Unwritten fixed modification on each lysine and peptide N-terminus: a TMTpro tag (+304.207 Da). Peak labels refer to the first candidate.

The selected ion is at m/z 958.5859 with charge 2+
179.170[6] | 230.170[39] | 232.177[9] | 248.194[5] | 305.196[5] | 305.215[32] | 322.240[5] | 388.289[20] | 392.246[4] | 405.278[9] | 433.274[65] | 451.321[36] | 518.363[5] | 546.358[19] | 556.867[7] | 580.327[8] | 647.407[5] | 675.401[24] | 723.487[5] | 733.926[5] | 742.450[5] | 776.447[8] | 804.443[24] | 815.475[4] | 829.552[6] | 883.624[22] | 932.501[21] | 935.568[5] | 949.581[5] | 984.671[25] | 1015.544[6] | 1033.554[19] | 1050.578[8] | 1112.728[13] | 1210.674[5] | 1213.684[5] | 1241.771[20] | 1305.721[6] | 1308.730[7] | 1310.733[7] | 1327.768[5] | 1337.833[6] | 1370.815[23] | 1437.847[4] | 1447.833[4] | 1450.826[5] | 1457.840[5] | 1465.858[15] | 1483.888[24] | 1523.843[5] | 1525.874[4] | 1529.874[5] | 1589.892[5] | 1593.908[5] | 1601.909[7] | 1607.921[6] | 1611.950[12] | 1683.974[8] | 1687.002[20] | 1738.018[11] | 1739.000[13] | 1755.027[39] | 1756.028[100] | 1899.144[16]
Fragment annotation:
whole tag	305.215
a1+	405.278
b1+	433.274
y1+	451.321
a2+	518.363
b2+	546.358
y4++	556.867
a3+	647.407
b3+	675.401
y7++	742.450
a4+	776.447
b4+	804.443
y2+	883.624
b5+	932.501
parent-H2O++	949.581
y3+	984.671
b6-H2O+	1015.544
b6+	1033.554
y4+	1112.728
y5+	1241.771
y6+	1370.815
b7-H2O+	1447.833
b7+	1465.858
y7+	1483.888
Top candidate: QIEEQTKK
Reliability: secure
Mods: only the fixed ones | Calculated monoisotopic mass: 1915.1560 Da | Precursor error: +0.6 ppm | Intensity explained: 50% | Bond coverage: 7 of 7 | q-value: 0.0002 | Source protein: Moesin (Msn, P26041) | Position in protein: 353-360 | Protein's organism: Mus musculus | Precursor neutral mass: 1915.157 Da | Order taken from the database: none

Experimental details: The material is from Mus musculus. The sample: strain: C57BL/6J; genotype: wild type; mixed in run: ages 6, 15, 24 and 30 months. Digestion: trypsin. These spectra were measured on Orbitrap Fusion Lumos.